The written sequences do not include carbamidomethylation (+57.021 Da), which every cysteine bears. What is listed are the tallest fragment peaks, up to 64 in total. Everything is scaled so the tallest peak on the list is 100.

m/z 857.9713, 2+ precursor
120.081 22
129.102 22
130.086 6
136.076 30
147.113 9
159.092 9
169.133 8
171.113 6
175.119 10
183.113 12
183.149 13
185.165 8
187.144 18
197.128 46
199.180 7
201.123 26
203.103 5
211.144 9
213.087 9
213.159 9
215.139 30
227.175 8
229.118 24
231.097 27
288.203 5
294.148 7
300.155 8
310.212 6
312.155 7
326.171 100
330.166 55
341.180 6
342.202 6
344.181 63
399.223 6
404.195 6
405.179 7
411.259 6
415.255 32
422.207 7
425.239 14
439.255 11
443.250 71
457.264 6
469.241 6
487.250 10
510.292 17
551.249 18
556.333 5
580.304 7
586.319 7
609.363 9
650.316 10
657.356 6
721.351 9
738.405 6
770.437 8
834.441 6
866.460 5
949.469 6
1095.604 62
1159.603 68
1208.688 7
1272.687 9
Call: ITEVIPLDLAVEQM(+15.99)K 0.99
Molecular formula: C76H131N17O25S; Theoretical neutral mass: 1713.9223 Da; Mass error: +3.4 ppm; Matched intensity: 87%; Backbone bonds with an ion: 12 of 14; Order not fixed by the main ion series: I1-T2, P6-L7
Peak annotations: 147.113 y1, 294.148 y2, 422.207 y3, 551.249 y4, 650.316 y5, 721.351 y6, 834.441 y7, 949.469 y8, 1159.603 y10, 580.304 y10^2, 1272.687 y11, 215.139 b2, 344.181 b3, 443.250 b4, 556.333 b5, 129.102 y1-18, 130.086 y1-17, 404.195 y3-18, 405.179 y3-17, 487.250 y4-64, 586.319 y5-64, 657.356 y6-64, 770.437 y7-64, 1095.604 y10-64, 1208.688 y11-64, 197.128 b2-18, 326.171 b3-18, 425.239 b4-18, 187.144 a2, 415.255 a4, 171.113 internal AV, 183.149 internal IP-28, 185.165 internal VI-28, 201.123 internal EV-28, 203.103 internal TE-28, 211.144 internal IP, 213.087 internal TE-18, 213.159 internal VI, 229.118 internal EV, 231.097 internal TE, 300.155 internal DLA, 310.212 internal VIP, 312.155 internal TEV-18, 330.166 internal TEV, 342.202 internal EVI, 399.223 internal DLAV, 439.255 internal EVIP, 510.292 internal PLDLA, 609.363 internal PLDLAV

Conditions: Protease used: trypsin. The instrument in this experiment was Q Exactive; ions were fragmented by HCD.